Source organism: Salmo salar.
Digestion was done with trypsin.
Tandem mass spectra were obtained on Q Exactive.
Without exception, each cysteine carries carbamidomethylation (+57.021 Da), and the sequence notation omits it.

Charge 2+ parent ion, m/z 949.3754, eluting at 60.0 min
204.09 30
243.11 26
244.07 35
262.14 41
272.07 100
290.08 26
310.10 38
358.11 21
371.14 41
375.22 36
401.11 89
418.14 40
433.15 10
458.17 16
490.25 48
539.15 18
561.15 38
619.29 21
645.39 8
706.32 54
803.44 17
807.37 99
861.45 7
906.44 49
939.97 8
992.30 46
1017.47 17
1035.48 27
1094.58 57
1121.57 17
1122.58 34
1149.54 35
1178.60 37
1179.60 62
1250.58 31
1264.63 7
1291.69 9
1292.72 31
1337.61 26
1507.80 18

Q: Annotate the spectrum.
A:
262.14 → y2 +DK
375.22 → y3 +L
490.25 → y4 +D
619.29 → y5 +E
706.32 → y6 +S
807.37 → y7 +T
906.44 → y8 +V
1035.48 → y9 +E
1149.54 → y10 +N
1250.58 → y11 +T
1337.61 → y12 +S
272.07 → b2 +(pyro)-QC
401.11 → b3 +E
561.15 → b4 +C
992.30 → b8
1017.47 → y9-H2O
244.07 → a2
290.08 → CE internal
433.15 → TSED internal

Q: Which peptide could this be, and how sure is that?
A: (pyro)-QCECSTNEVTSEDLDK, probability 99%

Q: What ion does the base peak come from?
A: That's b2 at m/z 272.07, in other words the first 2 residues (QC), charge 1+.

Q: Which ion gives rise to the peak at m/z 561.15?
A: At m/z 561.15 the ion is b4, which denotes the first 4 residues (QCEC), charge 1+.

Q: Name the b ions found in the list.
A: b2, b3, b4 and b8.